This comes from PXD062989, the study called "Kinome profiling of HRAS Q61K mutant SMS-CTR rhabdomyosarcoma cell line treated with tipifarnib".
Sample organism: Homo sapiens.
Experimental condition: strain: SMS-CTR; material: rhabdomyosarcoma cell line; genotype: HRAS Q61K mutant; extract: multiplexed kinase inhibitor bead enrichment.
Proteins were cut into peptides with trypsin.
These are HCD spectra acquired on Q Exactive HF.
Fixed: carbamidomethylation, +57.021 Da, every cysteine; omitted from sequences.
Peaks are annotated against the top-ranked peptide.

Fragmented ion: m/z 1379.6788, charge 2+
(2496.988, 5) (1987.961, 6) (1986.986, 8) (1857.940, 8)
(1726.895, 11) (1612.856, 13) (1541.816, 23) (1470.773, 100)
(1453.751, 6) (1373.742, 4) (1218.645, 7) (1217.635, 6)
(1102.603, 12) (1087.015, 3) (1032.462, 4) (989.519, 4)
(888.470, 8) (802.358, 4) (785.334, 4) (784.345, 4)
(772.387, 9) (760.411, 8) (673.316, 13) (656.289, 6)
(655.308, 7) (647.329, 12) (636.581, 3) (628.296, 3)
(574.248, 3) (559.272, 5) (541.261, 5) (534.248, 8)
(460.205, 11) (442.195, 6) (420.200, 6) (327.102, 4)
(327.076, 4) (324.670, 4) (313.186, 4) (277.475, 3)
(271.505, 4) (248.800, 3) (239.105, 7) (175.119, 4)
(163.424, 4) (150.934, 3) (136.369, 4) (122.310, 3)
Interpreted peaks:
175.12  y1 +R
420.20  y3 +NM
534.25  y4 +N
647.33  y5 +L
760.41  y6 +L
888.47  y7 +Q
989.52  y8 +T
1102.60  y9 +L
1217.64  y10 +D
1373.74  y12 +GV
1470.77  y13 +P
1541.82  y14 +A
1612.86  y15 +A
1726.90  y16 +N
1857.94  y17 +M
1986.99  y18 +E
460.21  b5
559.27  b6 +V
673.32  b7 +N
772.39  b8 +V
1032.46  b10 +EM
1453.75  y13-NH3
442.20  b5-H2O
541.26  b6-H2O
655.31  b7-H2O
656.29  b7-NH3
313.19  internal-VNV
1218.65  y10 isotope
Candidates, best first: {"VSTGDVNVEMNAAPGVDLTQLLNNMR": "99%"}
PTMs: none | Elemental formula: C114H192N34O41S2 | Calculated monoisotopic mass: 2757.3426 Da | Share of listed intensity explained: 80% | Cleavages seen: 19 of 25 | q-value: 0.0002 | Taxon: Homo sapiens | Measured neutral mass: 2757.343 Da